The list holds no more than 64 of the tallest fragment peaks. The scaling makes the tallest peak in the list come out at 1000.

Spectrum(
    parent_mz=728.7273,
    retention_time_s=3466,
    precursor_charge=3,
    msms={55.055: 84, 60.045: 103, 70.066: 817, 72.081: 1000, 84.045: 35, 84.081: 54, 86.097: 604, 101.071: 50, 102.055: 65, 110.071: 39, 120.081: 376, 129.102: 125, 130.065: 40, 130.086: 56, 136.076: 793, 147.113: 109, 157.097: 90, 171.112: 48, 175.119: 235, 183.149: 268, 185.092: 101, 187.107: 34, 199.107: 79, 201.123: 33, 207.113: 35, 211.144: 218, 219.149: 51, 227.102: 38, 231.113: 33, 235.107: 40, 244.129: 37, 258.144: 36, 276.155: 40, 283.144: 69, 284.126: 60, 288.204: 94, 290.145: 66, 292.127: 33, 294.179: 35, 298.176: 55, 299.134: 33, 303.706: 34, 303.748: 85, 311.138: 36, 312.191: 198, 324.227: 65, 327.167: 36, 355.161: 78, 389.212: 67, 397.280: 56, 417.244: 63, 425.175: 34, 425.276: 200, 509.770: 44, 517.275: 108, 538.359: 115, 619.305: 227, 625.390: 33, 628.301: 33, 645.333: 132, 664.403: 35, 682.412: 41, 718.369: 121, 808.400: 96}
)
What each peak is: imm(S) = 60.045, imm(P) = 70.066, imm(V) = 72.081, imm(Q-NH3) = 84.045, imm(L/I) = 86.097, imm(Q) = 101.071, int(GV-CO) = 129.102, imm(Y) = 136.076, int(GV) = 157.097, a2+ = 171.112, y1+ = 175.119, int(PL-CO) = 183.149, int(SP) = 185.092, int(VS) = 187.107, b2+ = 199.107, int(IS) = 201.123, int(PL) = 211.144, int(SGV) = 244.129, int(ISG) = 258.144, y2+ = 290.145, int(YQ) = 292.127, b3-H2O+ = 294.179, int(SPL) = 298.176, int(SGPG) = 299.134, b3+ = 312.191, int(PLI) = 324.227, y3+ = 389.212, a4+ = 397.280, b4+ = 425.276, y8++ = 509.770, y4+ = 517.275, b5+ = 538.359, b6+ = 625.390, y5-NH3+ = 628.301, y5+ = 645.333, b7-H2O+ = 664.403, b7+ = 682.412, y6+ = 808.400
Interpretation: TPLIISGPGSGVSPLYQQVDR (0.99)
PTMs: none
Formula: C97H158N26O31
Mass error: +0.7 ppm
Matched intensity: 75%
Bond coverage: 13 of 20
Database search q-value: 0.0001
Source protein: Protein translocase subunit SecA (secA, A0ABM9MYS3)
Location: 249-269
Neutral mass: 2183.160 Da
Order not shown by the fragments: T1-P2, P8-S13, P14-L15

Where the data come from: The sample analysed here came from Fructobacillus tropaeoli. Experimental condition: strain: CRL 2034; material: cell-free extract; medium: MRSf; time: 24 h growth; extract: size-exclusion chromatography selenium peak fraction, trypsin digest. Peptides were produced with trypsin as the protease. The peptide ions were fragmented by HCD; the mass spectrometer was Q Exactive HF.